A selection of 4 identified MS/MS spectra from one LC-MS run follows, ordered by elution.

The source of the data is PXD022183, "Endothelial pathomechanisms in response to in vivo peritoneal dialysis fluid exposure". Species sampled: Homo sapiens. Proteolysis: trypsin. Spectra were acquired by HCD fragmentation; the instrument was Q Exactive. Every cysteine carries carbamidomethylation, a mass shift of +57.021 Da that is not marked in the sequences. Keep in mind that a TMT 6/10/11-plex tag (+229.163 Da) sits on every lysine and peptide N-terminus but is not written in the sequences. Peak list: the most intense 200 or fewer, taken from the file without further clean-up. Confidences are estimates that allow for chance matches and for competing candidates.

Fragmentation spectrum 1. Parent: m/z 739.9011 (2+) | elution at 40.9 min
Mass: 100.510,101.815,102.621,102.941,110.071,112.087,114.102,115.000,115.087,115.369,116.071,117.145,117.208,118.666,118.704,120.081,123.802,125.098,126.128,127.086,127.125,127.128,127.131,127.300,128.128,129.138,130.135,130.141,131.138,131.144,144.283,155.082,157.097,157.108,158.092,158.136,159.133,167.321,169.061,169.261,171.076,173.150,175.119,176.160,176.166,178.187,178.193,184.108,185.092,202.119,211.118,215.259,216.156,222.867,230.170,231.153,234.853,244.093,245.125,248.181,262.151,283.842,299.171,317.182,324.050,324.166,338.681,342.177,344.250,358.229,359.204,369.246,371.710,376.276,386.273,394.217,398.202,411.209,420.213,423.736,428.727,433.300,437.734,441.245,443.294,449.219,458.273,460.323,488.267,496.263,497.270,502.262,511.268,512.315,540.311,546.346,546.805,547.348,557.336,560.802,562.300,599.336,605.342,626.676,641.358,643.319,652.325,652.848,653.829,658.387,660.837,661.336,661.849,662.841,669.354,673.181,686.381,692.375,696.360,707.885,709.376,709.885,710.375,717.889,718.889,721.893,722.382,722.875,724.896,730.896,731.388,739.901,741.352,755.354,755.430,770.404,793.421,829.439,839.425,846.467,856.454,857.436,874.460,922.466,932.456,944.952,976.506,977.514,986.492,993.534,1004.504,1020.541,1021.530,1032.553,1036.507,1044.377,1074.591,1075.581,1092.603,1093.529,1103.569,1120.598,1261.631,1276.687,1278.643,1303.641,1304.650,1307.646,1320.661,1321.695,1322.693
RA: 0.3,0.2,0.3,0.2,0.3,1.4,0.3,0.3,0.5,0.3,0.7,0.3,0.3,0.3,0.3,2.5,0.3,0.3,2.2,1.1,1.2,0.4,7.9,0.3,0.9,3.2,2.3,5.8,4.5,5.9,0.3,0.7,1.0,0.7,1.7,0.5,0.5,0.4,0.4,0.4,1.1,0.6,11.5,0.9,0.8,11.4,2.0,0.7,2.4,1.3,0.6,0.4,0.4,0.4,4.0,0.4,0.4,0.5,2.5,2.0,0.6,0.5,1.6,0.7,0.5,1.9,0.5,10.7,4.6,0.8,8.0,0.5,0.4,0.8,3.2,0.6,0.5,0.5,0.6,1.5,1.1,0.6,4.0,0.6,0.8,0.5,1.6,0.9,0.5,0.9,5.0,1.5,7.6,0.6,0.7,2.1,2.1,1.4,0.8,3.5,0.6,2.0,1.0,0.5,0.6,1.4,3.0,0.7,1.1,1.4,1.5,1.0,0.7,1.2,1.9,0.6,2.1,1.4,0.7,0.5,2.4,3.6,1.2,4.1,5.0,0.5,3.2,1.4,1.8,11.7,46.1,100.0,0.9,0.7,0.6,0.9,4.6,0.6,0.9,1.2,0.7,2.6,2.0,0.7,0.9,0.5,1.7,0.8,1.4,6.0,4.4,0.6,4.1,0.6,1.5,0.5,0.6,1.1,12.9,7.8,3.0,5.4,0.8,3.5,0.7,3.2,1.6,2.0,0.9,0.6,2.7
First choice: RGNETSFVPSR 99%
Mods: only the fixed ones | Chemical formula: C60[13C]4H104N19[15N]O20 | Calculated mass: 1477.7840 Da | Precursor mass error: +2.4 ppm | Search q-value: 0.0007 | Protein match: Myosin-11 (MYH11, P35749)
Annotated peaks:
ion	m/z
y1	175.119
y2	262.151
y3	359.204
y4	458.273
y5	605.342
y6	692.375
y7	793.421
y8	922.466
y9	1036.507
y10	1093.529
b1	386.273
b2	443.294
b3	557.336
b4	686.381
b5²⁺	394.217
b6	874.460
b6²⁺	437.734
b7	1021.530
b7²⁺	511.268
b8	1120.598
b8²⁺	560.802
b10²⁺	652.848
y1-H2O	157.108
y1-NH3	158.092
y2-NH3	245.125
y3-NH3	342.177
y4-NH3	441.245
b3-NH3	540.311
b4-NH3	669.354
b5-NH3	770.404
b6-H2O	856.454
b6-NH3	857.436
b6-H2O²⁺	428.727
b7-NH3	1004.504
b7-H2O²⁺	502.262
b8-NH3	1103.569
a4	658.387
a6	846.467
a7	993.534
a8	1092.603
prec-H2O²⁺	730.896
prec-NH3²⁺	731.388
prec²⁺	739.901
int. PS-CO	157.097
int. PS	185.092
int. NE	244.093
Imm-R-NH3	112.087
Imm-F	120.081
tag ion	230.170
reporter ion	126.128
reporter ion	127.125
reporter ion	127.128
reporter ion	127.131
reporter ion	128.128
reporter ion	129.138
reporter ion	130.135
reporter ion	130.141
reporter ion	131.138
reporter ion	131.144

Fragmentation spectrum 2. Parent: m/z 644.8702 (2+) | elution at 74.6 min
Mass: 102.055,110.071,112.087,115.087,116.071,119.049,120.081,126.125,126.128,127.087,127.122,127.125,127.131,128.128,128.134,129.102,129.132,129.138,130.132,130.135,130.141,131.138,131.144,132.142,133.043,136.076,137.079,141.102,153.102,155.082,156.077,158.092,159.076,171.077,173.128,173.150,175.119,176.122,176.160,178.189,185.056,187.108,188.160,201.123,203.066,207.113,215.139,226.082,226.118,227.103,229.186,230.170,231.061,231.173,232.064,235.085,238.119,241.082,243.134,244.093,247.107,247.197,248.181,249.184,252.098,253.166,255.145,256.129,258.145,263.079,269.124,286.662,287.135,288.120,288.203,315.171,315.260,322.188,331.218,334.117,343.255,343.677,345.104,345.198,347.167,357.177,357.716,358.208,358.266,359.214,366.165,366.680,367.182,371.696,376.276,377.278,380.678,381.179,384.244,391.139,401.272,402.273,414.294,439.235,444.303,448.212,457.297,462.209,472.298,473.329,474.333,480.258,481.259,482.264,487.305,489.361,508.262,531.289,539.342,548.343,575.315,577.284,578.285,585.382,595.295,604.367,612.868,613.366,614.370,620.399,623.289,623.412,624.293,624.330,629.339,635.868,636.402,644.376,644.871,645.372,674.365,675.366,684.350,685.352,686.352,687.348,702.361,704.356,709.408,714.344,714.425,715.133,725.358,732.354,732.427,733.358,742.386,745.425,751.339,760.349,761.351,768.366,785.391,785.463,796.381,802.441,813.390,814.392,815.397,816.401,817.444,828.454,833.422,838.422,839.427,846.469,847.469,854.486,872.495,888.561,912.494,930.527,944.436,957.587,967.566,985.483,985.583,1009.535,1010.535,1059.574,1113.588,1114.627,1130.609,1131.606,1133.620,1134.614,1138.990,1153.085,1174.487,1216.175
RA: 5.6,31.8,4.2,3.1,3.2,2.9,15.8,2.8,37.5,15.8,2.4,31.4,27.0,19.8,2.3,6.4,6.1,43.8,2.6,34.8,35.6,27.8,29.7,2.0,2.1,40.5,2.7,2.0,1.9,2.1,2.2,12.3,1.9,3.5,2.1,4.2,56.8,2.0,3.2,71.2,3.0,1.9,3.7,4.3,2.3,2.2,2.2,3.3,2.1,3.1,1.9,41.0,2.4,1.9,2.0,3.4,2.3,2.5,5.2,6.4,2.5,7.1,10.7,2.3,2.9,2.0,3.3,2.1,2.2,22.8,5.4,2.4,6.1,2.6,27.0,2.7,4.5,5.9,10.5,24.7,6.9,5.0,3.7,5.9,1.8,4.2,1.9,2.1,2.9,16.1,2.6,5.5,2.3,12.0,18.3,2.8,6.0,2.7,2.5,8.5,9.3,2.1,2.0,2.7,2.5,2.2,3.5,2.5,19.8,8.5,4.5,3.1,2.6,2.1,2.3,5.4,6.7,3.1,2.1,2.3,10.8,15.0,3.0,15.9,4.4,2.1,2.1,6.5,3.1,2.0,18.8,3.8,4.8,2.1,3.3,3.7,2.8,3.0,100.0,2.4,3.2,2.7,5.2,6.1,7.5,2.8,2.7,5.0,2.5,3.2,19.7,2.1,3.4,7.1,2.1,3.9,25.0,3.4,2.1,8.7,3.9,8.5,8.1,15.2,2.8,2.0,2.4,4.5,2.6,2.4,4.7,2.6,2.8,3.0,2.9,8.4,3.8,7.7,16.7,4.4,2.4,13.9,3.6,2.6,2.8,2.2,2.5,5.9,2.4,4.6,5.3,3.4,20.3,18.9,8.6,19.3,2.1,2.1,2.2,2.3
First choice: ELIEASLER 99%
Mods: only the fixed ones | Chemical formula: C53[13C]4H98N13[15N]O19 | Calculated mass: 1287.7237 Da | Precursor mass error: +1.6 ppm | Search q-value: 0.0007 | Protein match: Mitogen-activated protein kinase kinase kinase 8 (MAP3K8, P41279)
Annotated peaks:
ion	m/z
y1	175.119
y5	575.315
y6	704.356
y7	817.444
y8	930.527
b1	359.214
b2	472.298
b3	585.382
b4	714.425
b5	785.463
b6	872.495
b7	985.583
b8	1114.627
y1-NH3	158.092
y2-NH3	287.135
y6-H2O	686.352
y6-H2O²⁺	343.677
b6-H2O	854.486
b7-H2O	967.566
a1	331.218
a2	444.303
a7	957.587
prec-H2O²⁺	635.868
prec²⁺	644.871
int. EAS	288.120
Imm-E	102.055
Imm-R-NH3	112.087
tag ion	230.170
reporter ion	126.125
reporter ion	126.128
reporter ion	127.122
reporter ion	127.125
reporter ion	127.131
reporter ion	128.128
reporter ion	128.134
reporter ion	129.132
reporter ion	129.138
reporter ion	130.132
reporter ion	130.135
reporter ion	130.141
reporter ion	131.138
reporter ion	131.144
reporter ion isotope	132.142
y1 isotope	176.122
tag ion isotope	231.173
prec²⁺ isotope	645.372

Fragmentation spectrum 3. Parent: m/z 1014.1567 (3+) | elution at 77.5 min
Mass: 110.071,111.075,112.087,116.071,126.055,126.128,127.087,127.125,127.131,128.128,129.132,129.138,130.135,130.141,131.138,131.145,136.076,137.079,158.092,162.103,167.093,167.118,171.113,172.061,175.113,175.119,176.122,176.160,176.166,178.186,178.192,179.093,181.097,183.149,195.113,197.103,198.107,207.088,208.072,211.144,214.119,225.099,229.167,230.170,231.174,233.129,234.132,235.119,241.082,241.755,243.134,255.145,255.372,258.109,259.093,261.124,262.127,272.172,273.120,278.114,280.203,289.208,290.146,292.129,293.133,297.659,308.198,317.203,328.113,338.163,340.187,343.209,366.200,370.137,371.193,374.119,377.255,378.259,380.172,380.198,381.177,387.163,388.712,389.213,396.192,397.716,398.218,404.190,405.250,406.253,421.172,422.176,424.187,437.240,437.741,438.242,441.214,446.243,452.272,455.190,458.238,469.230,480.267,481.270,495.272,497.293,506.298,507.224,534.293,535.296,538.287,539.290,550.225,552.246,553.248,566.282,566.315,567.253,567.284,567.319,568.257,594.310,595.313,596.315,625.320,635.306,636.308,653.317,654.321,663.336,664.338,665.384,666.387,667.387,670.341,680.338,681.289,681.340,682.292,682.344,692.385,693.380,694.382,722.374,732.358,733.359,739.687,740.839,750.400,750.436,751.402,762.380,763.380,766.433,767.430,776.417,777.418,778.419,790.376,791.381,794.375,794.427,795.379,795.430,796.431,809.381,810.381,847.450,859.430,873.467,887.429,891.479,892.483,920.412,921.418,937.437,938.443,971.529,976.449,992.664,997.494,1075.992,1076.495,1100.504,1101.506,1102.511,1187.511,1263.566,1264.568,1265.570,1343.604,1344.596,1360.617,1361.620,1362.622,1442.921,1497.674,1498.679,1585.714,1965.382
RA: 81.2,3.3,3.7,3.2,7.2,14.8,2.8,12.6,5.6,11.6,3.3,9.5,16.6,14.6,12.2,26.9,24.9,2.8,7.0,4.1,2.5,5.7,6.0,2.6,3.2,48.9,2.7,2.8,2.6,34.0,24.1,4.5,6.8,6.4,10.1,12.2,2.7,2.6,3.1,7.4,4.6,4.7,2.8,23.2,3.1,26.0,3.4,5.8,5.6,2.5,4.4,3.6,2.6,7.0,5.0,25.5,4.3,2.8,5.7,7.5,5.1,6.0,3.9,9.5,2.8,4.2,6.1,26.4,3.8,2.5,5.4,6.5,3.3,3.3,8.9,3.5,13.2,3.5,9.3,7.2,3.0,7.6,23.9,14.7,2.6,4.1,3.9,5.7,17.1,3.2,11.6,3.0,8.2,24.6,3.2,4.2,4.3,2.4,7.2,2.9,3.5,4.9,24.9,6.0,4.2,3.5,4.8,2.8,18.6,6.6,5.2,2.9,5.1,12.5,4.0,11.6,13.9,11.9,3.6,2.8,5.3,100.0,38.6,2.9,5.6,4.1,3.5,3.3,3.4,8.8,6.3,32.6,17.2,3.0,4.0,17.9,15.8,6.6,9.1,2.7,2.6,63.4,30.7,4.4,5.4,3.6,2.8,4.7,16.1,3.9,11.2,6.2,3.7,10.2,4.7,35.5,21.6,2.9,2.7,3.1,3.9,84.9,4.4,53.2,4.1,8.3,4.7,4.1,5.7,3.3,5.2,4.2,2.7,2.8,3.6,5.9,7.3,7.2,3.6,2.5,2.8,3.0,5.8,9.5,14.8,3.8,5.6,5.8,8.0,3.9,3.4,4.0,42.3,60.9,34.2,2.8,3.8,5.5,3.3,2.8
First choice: SYNVTPPPIEESHPYYQEIYNDR 99%
Mods: only the fixed ones | Chemical formula: C135[13C]4H199N32[15N]O44 | Calculated mass: 3039.4453 Da | Precursor mass error: +1.0 ppm | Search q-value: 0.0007 | Protein match: Bisphosphoglycerate mutase (BPGM, P07738)
Annotated peaks:
ion	m/z
y1	175.119
y2	290.146
y3	404.190
y4	567.253
y5	680.338
y6	809.381
y7	937.437
y8	1100.504
y9	1263.566
y10	1360.617
y11	1497.674
b1	317.203
b2	480.267
b3	594.310
b4	693.380
b5	794.427
b6	891.479
y1-NH3	158.092
y2-NH3	273.120
y3-NH3	387.163
y4-NH3	550.225
y6-H2O²⁺	396.192
y7-NH3	920.412
y10-NH3	1343.604
b5-H2O	776.417
b6-H2O	873.467
a1	289.208
a2	452.272
a3	566.315
a4	665.384
a5	766.433
int. PP-CO	167.118
int. PI-CO	183.149
int. PP	195.113
int. SH-CO	197.103
int. SH-H2O	207.088
int. PI	211.144
int. NV	214.119
int. SH	225.099
int. PY-CO	233.129
int. HP	235.119
int. EE-H2O	241.082
int. IE	243.134
int. QE	258.109
int. EE	259.093
int. PY	261.124
int. YN	278.114
int. YQ	292.129
int. PPI	308.198
int. PIE	340.187
int. QEI	371.193
int. PPPI	405.250
int. YQE	421.172
int. PYY	424.187
int. PPIE	437.240
int. YYQ	455.190
int. PIEE	469.230
int. PPPIE	534.293
int. PYYQ	552.246
int. PPIEE	566.282
int. PPIEES	653.317
int. PPPIEE	663.336
int. PYYQE	681.289
int. PYYQEI	794.375
Imm-H	110.071
Imm-R-NH3	112.087
Imm-Y	136.076
tag ion	230.170
reporter ion	126.128
reporter ion	127.125
reporter ion	127.131
reporter ion	128.128
reporter ion	129.132
reporter ion	129.138
reporter ion	130.135
reporter ion	130.141
reporter ion	131.138
reporter ion	131.145
Imm-H isotope	111.075
Imm-Y isotope	137.079
y1 isotope	176.122
int. SH-CO isotope	198.107
tag ion isotope	231.174
int. PY-CO isotope	234.132
int. PY isotope	262.127
int. YQ isotope	293.133
int. PPPI isotope	406.253
int. YQE isotope	422.176
int. PPIE isotope	438.242
b2 isotope	481.270
int. PPPIE isotope	535.296
int. PYYQ isotope	553.248
int. PPIEE isotope	567.284
a3 isotope	567.319
y4 isotope	568.257
b3 isotope	595.313
b3 2nd isotope	596.315
int. PPPIEE isotope	664.338
a4 isotope	666.387
a4 2nd isotope	667.387
y5 isotope	681.340
int. PYYQE isotope	682.292
y5 2nd isotope	682.344
b4 isotope	694.382
a5 isotope	767.430
b5-H2O isotope	777.418
b5-H2O 2nd isotope	778.419
b5 isotope	795.430
b5 2nd isotope	796.431
y6 isotope	810.381
b6 isotope	892.483
y9 isotope	1264.568
y9 2nd isotope	1265.570
y10-NH3 isotope	1344.596
y10 isotope	1361.620
y10 2nd isotope	1362.622
y11 isotope	1498.679

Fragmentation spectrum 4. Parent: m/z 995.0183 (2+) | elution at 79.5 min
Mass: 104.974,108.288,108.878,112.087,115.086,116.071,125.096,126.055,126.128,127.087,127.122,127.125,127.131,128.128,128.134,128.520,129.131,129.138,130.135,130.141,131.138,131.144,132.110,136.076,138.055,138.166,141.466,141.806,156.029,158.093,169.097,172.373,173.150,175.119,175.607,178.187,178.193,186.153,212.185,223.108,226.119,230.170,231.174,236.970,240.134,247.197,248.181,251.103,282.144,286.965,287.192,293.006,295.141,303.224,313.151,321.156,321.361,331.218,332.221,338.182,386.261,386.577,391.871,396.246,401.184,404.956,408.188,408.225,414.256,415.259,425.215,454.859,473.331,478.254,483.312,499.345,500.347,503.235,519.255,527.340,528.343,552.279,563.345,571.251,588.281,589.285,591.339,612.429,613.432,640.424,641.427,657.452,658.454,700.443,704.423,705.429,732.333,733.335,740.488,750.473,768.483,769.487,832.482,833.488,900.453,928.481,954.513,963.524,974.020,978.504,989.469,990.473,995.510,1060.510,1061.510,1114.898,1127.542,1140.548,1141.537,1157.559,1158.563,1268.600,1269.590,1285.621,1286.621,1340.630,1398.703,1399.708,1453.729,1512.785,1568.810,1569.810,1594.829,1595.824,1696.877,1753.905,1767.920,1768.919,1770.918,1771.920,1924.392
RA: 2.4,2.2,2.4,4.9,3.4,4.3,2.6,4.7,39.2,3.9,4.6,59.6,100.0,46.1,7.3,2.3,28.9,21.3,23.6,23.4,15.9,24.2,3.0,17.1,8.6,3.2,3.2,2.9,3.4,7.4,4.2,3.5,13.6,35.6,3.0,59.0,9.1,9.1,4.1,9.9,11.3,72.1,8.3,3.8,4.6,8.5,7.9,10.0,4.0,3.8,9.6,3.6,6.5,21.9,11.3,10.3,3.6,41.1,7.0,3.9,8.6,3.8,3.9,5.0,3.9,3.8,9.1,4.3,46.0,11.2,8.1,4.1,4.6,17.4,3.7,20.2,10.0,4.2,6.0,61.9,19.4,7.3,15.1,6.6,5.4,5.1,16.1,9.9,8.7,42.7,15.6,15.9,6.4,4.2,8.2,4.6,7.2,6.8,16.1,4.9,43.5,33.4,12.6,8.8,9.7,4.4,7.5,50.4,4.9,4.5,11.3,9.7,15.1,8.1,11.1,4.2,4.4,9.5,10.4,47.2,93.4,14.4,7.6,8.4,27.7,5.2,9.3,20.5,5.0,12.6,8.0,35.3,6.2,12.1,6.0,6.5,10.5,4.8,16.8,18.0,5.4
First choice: TM[Oxidation]LLQPAGSLGSYSYR 99%
Mods: oxidation on M2 | Chemical formula: C85[13C]4H142N21[15N]O27S | Calculated mass: 1988.0240 Da | Precursor mass error: -1.0 ppm | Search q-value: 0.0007 | Protein match: Prostaglandin-H2 D-isomerase (PTGDS, P41222)
Annotated peaks:
ion	m/z
y1	175.119
y2	338.182
y3	425.215
y4	588.281
y6	732.333
y9	989.469
y10	1060.510
y11	1157.559
y12	1285.621
y13	1398.703
b1	331.218
b2	478.254
b3	591.339
b4	704.423
b5	832.482
y1-NH3	158.093
y2-NH3	321.156
y3-NH3	408.188
y4-NH3	571.251
y12-NH3	1268.600
y15-CH4SO	1594.829
b2-CH4SO	414.256
b3-CH4SO	527.340
b4-CH4SO	640.424
b5-CH4SO	768.483
a1	303.224
a3	563.345
int. PAG	226.119
int. PAGS	313.151
Imm-R-NH3	112.087
Imm-Y	136.076
tag ion	230.170
reporter ion	126.128
reporter ion	127.122
reporter ion	127.125
reporter ion	127.131
reporter ion	128.128
reporter ion	128.134
reporter ion	129.131
reporter ion	129.138
reporter ion	130.135
reporter ion	130.141
reporter ion	131.138
reporter ion	131.144
tag ion isotope	231.174
b1 isotope	332.221
b2-CH4SO isotope	415.259
b3-CH4SO isotope	528.343
b4-CH4SO isotope	641.427
b4 isotope	705.429
y6 isotope	733.335
b5-CH4SO isotope	769.487
b5 isotope	833.488
y9 isotope	990.473